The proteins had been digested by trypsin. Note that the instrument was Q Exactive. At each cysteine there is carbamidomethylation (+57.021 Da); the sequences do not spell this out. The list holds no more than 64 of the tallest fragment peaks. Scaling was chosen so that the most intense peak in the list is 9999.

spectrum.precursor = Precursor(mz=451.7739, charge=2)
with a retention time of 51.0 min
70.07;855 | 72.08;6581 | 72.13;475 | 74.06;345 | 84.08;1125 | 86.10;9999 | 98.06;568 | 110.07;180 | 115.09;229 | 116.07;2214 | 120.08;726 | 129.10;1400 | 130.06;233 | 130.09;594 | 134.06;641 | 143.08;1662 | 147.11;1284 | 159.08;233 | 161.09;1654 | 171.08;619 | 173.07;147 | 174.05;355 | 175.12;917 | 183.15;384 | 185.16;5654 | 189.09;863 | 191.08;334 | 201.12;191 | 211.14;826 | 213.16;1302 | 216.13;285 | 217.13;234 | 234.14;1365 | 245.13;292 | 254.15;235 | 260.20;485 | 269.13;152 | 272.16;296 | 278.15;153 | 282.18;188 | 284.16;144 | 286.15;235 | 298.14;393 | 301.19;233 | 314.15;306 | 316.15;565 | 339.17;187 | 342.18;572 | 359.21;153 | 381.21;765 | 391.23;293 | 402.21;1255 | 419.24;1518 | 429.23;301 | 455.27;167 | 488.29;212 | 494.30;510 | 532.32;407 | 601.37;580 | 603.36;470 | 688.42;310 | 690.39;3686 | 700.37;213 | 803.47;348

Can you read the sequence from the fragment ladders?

Precursor neutral mass is 901.533 Da (m/z 451.7739, charge state 2+).

From a start of water plus a proton (19.018), the y ions read from the C-terminal end:
y1 175.12: +156.10 = R
y3 419.24: +244.12 = a gap, perhaps F + P, or L/I + M
y4 532.32: +113.08 = L/I
y5 603.36: +71.04 = A
y6 690.39: +87.03 = S
y7 803.47: +113.08 = L/I
Intact peptide (MH+) less the final y ion: 99.07 = V

Together the steps give VLSAL[gap 244.12]R, with each open stretch written as its mass. Read L as L or I.

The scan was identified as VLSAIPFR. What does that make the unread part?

244.12: PF, 244.121 by calculation
Calculated mass 901.539 Da; observed 901.533 Da.

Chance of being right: 99%
Fragment annotation: Imm-P at 70.07, Imm-V at 72.08, Imm-L/I at 86.10, Imm-F at 120.08, SA internal at 159.08, y1 at 175.12, IP-CO internal at 183.15, a2 at 185.16, LS internal at 201.12, IP internal at 211.14, b2 at 213.16, PF-CO internal at 217.13, PF internal at 245.13, LSA-H2O internal at 254.15, LSA internal at 272.16, b3-H2O at 282.18, y3-NH3 at 402.21, y3 at 419.24, y4 at 532.32, y5 at 603.36, y6 at 690.39, y7 at 803.47